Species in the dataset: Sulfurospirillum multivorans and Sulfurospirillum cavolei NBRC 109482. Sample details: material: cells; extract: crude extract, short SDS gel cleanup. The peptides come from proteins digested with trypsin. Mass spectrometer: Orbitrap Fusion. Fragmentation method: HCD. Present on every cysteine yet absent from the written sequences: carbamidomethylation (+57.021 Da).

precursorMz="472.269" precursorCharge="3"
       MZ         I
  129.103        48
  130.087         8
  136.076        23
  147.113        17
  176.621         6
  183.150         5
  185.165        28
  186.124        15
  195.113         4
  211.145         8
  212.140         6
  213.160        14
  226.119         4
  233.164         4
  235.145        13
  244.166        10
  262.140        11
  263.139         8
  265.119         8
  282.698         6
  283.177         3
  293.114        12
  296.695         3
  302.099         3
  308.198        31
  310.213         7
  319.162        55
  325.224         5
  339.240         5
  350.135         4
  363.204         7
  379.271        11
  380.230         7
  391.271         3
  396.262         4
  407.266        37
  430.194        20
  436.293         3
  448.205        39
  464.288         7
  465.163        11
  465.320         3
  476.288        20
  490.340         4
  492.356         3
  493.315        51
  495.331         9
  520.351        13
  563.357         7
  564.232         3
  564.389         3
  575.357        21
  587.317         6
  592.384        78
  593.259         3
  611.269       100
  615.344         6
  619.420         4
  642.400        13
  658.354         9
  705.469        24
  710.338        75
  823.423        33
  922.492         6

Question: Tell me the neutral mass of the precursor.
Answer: First m/z − 1.00728, then × 3: 1413.785 Da.

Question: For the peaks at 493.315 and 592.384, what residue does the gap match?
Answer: The spacing of 99.069 matches valine (V), whose residue mass is 99.068.

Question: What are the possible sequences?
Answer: GKPPLVIVYEGDK (firm)

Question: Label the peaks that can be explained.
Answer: 147.11 y1 +K; 262.14 y2 +D; 319.16 y3 +G; 448.21 y4 +E; 611.27 y5 +Y; 710.34 y6 +V; 823.42 y7 +I; 922.49 y8 +V; 615.34 y11 2+ +PPL; 186.12 b2 +GK; 283.18 b3 +P; 380.23 b4 +P; 493.32 b5 +L; 592.38 b6 +V; 296.70 b6 2+; 705.47 b7 +I; 129.10 y1-H2O; 130.09 y1-NH3; 430.19 y4-H2O; 593.26 y5-H2O; 363.20 b4-NH3; 476.29 b5-NH3; 575.36 b6-NH3; 465.32 a5; 564.39 a6; 183.15 PL-CO internal; 185.17 LV-CO internal; 195.11 PP internal; 211.15 PL internal; 213.16 LV internal; 235.15 VY-CO internal; 263.14 VY internal; 265.12 YE-CO internal; 293.11 YE internal; 302.10 EGD internal; 308.20 PPL internal; 310.21 PLV internal; 350.14 YEG internal; 407.27 PPLV internal; 436.29 KPPL internal; 465.16 YEGD internal; 520.35 PPLVI internal; 619.42 PPLVIV internal; 136.08 immonium Y
Another precursor seems to contribute: KPVVAFIAGQSAPK, 3+, precursor 471.61. Ions: 244.17 y2; 325.22 b3; 495.33 b5; 587.32 y6; 642.40 b6; 658.35 y7